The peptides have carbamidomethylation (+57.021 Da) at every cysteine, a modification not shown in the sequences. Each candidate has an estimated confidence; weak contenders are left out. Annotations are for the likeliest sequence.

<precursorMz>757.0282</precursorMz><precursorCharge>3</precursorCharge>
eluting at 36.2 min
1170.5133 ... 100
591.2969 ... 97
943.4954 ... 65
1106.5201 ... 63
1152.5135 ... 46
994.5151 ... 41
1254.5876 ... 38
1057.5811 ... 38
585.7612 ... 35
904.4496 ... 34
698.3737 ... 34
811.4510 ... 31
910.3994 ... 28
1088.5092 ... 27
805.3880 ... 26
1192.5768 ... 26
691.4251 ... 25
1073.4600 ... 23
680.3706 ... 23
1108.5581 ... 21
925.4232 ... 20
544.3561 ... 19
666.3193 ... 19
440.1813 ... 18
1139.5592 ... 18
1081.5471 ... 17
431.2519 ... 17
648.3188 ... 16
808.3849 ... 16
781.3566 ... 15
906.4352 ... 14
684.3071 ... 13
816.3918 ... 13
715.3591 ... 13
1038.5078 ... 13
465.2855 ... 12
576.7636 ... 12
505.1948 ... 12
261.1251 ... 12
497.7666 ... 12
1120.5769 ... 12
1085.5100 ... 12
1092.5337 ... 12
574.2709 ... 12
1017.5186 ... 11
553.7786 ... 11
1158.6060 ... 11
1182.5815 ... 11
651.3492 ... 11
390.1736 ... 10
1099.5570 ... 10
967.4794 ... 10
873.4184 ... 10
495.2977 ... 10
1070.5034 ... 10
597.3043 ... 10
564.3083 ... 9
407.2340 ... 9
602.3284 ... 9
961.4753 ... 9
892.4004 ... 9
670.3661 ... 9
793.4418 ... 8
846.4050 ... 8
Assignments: {"y3 +M[+15.9949]IK": 407.23, "y6 +DGW[+15.9949]": 781.36, "y7 +E": 910.40, "y8 +Y": 1073.46, "y9 +P": 1170.51, "y9(2+)": 585.76, "b7": 698.37, "b8 +I": 811.45, "b11 +NSS": 1099.56, "y4-H2O": 591.30, "y5-CH4SO": 602.33, "y7-CH4SO": 846.41, "y9-CH4SO": 1106.52, "y9-H2O": 1152.51, "b7-H2O": 680.37, "b8-H2O": 793.44, "b10-H2O": 994.52, "b11-H2O": 1081.55, "int PYED": 505.19}
Likeliest peptide: LTESPGLINSSPYEDGW[+15.9949]M[+15.9949]IK [40%]
Neutral mass: 2268.063 Da

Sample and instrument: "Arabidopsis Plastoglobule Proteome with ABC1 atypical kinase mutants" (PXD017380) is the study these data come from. Organism: Arabidopsis thaliana. Recorded for this sample: strain: Col-0; time: 2.5 weeks growth; medium: soil, 16 hour photoperiod. Proteins were cut into peptides with trypsin. Mass spectrometer used: Q Exactive.